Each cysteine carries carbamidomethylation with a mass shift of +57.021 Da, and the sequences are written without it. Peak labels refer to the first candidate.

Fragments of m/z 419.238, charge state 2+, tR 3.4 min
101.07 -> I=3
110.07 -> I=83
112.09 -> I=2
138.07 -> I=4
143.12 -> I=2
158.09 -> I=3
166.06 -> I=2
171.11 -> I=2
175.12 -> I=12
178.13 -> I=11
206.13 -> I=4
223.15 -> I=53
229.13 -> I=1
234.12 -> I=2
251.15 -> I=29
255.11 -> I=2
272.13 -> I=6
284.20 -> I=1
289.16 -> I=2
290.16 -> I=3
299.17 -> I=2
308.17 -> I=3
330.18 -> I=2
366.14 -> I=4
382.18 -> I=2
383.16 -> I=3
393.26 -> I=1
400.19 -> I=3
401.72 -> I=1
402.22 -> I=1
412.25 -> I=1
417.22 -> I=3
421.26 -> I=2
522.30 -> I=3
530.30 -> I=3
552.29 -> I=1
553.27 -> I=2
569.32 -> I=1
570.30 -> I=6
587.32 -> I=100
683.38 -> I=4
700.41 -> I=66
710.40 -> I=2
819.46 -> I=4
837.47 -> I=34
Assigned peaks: 175.12 y1 +R | 289.16 y2 +N | 417.22 y3 +Q | 530.30 y4 +L | 587.32 y5 +G | 700.41 y6 +L | 251.15 b2 +HL | 308.17 b3 +G | 421.26 b4 +L | 158.09 y1-NH3 | 272.13 y2-NH3 | 400.19 y3-NH3 | 570.30 y5-NH3 | 683.38 y6-NH3 | 290.16 b3-H2O | 223.15 a2 | 393.26 a4 | 143.12 internal LG-CO | 171.11 internal LG | 284.20 internal LGL | 299.17 internal GLQ | 412.25 internal LGLQ | 101.07 immonium Q | 110.07 immonium H | 112.09 immonium R-NH3
Top candidate: HLGLQNR
Assignment confidence: 0.99
Modified residues: none; Share of listed intensity explained: 82%; Bond coverage: 6 of 6; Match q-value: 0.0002; Order not shown by the fragments: none

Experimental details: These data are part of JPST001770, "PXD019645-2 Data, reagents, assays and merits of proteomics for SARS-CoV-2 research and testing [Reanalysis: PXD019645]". Proteins were proteolysed with trypsin. For these measurements the instrument was Orbitrap Fusion Lumos.